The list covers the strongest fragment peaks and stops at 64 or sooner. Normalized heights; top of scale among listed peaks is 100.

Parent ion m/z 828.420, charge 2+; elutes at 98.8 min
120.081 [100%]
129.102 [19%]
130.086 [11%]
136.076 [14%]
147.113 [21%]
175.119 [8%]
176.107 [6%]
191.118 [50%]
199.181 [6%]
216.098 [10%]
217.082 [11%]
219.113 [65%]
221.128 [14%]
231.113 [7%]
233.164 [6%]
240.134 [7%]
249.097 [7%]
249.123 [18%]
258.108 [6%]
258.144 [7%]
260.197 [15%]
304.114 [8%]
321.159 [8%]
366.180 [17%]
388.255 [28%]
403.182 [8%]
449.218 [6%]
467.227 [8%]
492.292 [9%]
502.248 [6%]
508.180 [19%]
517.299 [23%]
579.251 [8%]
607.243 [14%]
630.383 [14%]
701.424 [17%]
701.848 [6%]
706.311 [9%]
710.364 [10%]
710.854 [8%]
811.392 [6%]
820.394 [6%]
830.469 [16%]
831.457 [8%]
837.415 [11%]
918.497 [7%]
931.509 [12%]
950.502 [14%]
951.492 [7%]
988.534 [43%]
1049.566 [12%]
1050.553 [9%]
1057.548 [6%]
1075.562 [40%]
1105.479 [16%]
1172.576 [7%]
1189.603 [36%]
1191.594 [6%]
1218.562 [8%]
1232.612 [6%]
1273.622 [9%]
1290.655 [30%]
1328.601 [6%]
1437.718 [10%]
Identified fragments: y1 at 147.113; y2 at 260.197; y4 at 388.255; y5 at 517.299; y6 at 630.383; y7 at 701.424; y8 at 830.469; y9 at 931.509; y10 at 988.534; y11 at 1075.562; y12 at 1189.603; y13 at 1290.655; y14 at 1437.718; b2 at 219.113; b3 at 366.180; b4 at 467.227; y1-H2O at 129.102; y1-NH3 at 130.086; y11-H2O at 1057.548; y12-NH3 at 1172.576; y13-NH3 at 1273.622; y14-H2O 2+ at 710.364; y14-NH3 2+ at 710.854; b4-H2O at 449.218; a2 at 191.118; internal-TN at 216.098; internal-FT-CO at 221.128; internal-FT-H2O at 231.113; internal-FT at 249.123; internal-EGA at 258.108; F immonium at 120.081
Peptide: AFFTNSGTEAIEGALK [99%]
PTMs: none
Monoisotopic mass: 1654.8203 Da
Bond coverage: 13 of 15
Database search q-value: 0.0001
Order taken from the database: A1-F2, G13-A14

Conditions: The digesting enzyme was trypsin.